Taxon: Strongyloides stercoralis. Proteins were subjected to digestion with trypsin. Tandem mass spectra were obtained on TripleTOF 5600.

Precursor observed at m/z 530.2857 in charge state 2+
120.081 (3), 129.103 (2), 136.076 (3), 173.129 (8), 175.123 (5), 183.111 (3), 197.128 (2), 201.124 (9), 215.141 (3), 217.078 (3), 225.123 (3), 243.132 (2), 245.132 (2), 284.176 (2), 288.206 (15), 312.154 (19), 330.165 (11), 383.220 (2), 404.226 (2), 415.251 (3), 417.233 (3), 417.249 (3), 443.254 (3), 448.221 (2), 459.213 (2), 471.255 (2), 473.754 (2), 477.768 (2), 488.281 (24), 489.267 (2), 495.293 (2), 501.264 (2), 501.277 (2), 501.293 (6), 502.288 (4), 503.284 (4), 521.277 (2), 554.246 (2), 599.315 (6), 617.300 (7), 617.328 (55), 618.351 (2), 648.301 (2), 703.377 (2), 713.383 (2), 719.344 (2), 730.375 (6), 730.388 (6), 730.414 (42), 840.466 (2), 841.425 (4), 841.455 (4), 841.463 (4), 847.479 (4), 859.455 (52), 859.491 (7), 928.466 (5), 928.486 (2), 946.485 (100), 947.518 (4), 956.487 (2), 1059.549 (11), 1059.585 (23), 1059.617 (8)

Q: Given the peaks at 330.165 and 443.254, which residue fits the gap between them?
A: That is a gap of 113.089, so it matches leucine or isoleucine (L/I) (residue mass 113.084).

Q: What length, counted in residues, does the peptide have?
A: Residue count: 9.

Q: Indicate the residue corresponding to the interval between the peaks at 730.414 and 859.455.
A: Gap 129.041: glutamate (E), residue mass 129.043.

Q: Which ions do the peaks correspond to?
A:
  175.123 y1
  288.206 y2
  417.249 y3
  488.281 y4
  617.328 y5
  730.414 y6
  859.455 y7
  946.485 y8
  473.754 y8++
  201.124 b2
  330.165 b3
  443.254 b4
  471.255 y4-NH3
  599.315 y5-H2O
  713.383 y6-NH3
  841.455 y7-H2O
  928.466 y8-H2O
  183.111 b2-H2O
  312.154 b3-H2O
  173.129 a2
  521.277 prec-H2O++
  459.213 int(SEIE)

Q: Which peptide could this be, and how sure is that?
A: ISEIEAELR (prob. 0.99)

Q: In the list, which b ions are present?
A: b2, b3 and b4.

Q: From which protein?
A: Major antigen (A0A0K0ES28), residues 581 to 589.